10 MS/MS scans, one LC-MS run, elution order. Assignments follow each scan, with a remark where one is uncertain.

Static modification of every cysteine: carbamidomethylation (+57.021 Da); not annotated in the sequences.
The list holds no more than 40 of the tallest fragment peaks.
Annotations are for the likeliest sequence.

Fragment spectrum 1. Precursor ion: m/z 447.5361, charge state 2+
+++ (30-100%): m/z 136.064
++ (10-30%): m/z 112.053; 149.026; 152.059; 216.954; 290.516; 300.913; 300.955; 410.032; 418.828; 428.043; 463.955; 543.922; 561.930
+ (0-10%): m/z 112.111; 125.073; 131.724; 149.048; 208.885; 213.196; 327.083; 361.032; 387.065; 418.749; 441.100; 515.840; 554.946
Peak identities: no ion series assigned
Candidate sequences: no confident match

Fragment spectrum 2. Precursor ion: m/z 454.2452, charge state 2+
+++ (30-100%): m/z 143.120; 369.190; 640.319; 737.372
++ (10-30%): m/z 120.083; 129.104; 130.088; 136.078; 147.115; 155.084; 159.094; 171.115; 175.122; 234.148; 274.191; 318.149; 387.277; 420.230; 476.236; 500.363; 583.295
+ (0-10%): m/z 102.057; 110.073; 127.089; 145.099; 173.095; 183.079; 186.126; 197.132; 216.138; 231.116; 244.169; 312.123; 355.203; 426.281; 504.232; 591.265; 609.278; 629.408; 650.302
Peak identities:
147.12 y1
234.15 y2
420.23 y3
583.30 y4
640.32 y5
737.37 y6
369.19 y6 2+
171.12 b2
129.10 y1-H2O
130.09 y1-NH3
216.14 y2-H2O
143.12 a2
127.09 PG-CO internal
155.08 PG internal
197.13 VP internal
318.15 PGY internal
504.23 PGYW internal
591.27 PGYWS internal
136.08 imm. Y
159.09 imm. W
Candidate sequences: {"AVPGYWSK": 0.98}
Modifications: none | Formula: C44H62N10O11 | Matched intensity: 74% | Bonds covered: 6 of 7 | Order taken from the database: A1-V2

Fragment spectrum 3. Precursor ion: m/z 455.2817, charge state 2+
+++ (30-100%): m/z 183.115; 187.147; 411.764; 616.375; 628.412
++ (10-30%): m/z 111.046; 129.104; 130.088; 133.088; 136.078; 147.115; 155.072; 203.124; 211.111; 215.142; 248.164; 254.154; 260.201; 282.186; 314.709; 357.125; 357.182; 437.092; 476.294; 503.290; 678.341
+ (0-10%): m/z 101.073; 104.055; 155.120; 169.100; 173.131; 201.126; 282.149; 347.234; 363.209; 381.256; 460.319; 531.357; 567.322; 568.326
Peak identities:
147.12 y1
260.20 y2
347.23 y3
460.32 y4
531.36 y5
411.76 y7 2+
129.10 y1-H2O
130.09 y1-NH3
136.08 imm. Y
Candidate sequences: {"SKYAISLK": 0.95}
Modifications: none | Formula: C42H72N10O12 | Matched intensity: 20% | Bonds covered: 6 of 7 | Order taken from the database: K2-Y3

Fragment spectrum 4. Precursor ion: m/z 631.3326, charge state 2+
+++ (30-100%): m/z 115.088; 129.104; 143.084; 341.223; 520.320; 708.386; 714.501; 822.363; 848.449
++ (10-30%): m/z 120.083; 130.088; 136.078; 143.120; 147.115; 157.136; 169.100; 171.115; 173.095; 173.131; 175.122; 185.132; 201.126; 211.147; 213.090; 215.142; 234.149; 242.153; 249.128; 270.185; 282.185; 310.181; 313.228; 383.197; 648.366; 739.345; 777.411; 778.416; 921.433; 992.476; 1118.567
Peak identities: no ion series assigned
Candidate sequences: not identified

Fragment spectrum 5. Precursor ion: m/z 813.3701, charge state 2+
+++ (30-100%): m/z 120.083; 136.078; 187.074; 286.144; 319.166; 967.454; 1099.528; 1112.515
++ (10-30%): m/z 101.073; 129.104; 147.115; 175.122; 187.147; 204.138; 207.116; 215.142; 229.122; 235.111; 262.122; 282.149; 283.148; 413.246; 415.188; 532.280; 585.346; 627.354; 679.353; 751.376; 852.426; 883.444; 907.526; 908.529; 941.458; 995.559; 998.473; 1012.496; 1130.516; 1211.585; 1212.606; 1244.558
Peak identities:
147.12 y1
751.38 y7
852.43 y8
967.45 y9
1130.52 y10
1244.56 y11
235.11 b2
129.10 y1-H2O
1112.52 y10-H2O
207.12 a2
120.08 imm. F
136.08 imm. Y
Candidate sequences: {"FSFNYDTSASEMVK": 0.65, "FSFNYDTSAAEM[+15.9949]VK": 0.25}
The fragments do not clearly separate these candidates.

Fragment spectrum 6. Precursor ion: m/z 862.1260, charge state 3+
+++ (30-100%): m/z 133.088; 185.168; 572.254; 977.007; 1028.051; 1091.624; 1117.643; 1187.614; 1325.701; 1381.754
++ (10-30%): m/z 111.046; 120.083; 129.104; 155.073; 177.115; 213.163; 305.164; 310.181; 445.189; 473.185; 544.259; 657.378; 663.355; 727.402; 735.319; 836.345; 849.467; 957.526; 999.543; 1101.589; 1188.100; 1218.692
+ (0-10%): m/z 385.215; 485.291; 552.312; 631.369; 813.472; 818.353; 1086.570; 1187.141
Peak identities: no ion series assigned
Candidate sequences: not identified

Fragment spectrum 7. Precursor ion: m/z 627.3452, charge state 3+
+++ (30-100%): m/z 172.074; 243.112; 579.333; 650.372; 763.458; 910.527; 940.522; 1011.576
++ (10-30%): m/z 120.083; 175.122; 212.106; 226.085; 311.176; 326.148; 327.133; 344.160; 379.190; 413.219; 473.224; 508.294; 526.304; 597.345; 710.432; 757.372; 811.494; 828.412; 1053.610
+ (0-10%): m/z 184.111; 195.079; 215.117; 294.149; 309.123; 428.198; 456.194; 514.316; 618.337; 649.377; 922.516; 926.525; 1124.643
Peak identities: no ion series assigned
Candidate sequences: no confident match

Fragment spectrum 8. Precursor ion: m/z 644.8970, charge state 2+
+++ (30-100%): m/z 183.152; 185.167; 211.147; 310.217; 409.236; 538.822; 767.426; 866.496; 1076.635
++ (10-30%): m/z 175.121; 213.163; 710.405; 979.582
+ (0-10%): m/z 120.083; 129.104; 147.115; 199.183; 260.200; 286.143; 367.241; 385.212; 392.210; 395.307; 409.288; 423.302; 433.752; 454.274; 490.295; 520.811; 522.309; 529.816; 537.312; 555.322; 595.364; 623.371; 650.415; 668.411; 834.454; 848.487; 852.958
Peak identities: no ion series assigned
Candidate sequences: none found

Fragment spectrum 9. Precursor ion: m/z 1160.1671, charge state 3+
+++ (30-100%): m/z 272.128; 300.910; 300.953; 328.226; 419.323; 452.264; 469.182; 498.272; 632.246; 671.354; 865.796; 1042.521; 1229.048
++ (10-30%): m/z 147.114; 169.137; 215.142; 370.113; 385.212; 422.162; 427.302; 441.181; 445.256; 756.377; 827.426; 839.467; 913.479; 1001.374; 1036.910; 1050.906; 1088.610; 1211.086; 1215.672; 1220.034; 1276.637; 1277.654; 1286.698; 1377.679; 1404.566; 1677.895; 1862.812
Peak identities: no ion series assigned
Candidate sequences: none found

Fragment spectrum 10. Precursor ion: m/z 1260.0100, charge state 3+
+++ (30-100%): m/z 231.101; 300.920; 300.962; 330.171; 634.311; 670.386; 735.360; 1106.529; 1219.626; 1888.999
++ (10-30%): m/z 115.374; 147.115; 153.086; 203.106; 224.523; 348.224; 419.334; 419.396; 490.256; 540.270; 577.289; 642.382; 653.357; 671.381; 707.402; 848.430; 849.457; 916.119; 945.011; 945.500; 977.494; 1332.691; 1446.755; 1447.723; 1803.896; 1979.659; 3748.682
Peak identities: no ion series assigned
Candidate sequences: unidentified

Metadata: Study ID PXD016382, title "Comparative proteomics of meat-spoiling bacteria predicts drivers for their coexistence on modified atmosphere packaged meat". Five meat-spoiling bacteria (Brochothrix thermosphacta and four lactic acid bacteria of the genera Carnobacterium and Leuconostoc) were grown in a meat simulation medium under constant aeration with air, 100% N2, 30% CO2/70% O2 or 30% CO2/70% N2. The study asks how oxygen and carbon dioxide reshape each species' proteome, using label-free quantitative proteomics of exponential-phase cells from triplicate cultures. Experimental condition: material: bacterial cells; medium: meat simulation medium; time: exponential growth phase. The proteins underwent trypsin digestion. Mass spectrometer: Q Exactive HF-X. Fragmentation method: HCD.